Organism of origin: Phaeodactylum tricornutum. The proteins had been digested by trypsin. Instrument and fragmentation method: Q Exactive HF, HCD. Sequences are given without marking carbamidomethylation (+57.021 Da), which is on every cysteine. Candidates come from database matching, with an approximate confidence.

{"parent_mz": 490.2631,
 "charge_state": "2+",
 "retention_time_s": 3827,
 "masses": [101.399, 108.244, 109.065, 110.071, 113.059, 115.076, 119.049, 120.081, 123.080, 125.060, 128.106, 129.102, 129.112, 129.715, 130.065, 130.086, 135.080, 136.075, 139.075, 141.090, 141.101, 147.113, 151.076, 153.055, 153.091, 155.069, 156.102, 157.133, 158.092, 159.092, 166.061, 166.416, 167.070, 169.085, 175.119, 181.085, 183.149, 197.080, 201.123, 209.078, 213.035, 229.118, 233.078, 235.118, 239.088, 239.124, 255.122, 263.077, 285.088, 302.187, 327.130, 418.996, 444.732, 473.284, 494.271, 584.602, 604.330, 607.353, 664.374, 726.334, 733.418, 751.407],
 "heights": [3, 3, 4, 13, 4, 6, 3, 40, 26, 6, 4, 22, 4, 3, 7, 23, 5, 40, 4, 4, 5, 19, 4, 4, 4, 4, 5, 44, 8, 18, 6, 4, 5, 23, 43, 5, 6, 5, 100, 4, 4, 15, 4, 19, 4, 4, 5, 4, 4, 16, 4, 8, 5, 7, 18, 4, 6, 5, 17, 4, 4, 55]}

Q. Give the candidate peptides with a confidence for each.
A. DLSGLTAFR (98%)

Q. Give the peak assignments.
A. {"201.123": "a2", "751.407": "y7", "175.119": "y1", "120.081": "imm F", "494.271": "y4", "664.374": "y6", "229.118": "b2", "158.092": "y1-NH3", "607.353": "y5", "239.124": "y4-NH3^2", "129.112": "imm R"}

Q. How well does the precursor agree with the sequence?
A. The expected m/z is 490.2640, making the error -1.8 ppm.

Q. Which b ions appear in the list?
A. b2.

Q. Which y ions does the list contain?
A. y1, y4, y5, y6 and y7.

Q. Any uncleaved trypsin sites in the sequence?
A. Zero missed sites.